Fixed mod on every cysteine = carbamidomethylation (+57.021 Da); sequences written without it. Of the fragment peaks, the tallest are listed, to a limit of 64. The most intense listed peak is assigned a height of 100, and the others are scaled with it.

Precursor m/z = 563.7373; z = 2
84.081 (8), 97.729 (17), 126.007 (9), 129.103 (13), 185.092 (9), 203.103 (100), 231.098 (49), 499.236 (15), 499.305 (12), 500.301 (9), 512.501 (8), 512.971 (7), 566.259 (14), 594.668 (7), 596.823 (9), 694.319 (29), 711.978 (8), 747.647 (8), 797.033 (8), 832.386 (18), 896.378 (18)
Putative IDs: {"TESDGAGTM(ox)NK": "fairly high"}
Modifications: oxidation on M9
Elemental formula: C42H71N13O21S
Monoisotopic mass: 1125.4608 Da
Backbone bonds with an ion: 3 of 10
Source protein: Numb-like protein (Numbl, O08919)
Taxon: Mus musculus
Order not shown by the fragments: T1-E2, S3-D4, G5-A6, G7-K11
Peak annotations:
* 84.081 = K-NH3 immonium
* 129.103 = y1-H2O+
* 203.103 = a2+
* 231.098 = b2+
* 566.259 = y5+
* 694.319 = y7+
* 896.378 = y9+

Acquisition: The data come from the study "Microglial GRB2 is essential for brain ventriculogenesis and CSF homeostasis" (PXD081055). The material is from Mus musculus. Recorded for this sample: material: whole brain; genotype: wild type (Grb2 fl/fl control). Proteins were digested with trypsin. The instrument in this experiment was Q Exactive Plus; ions were fragmented by HCD.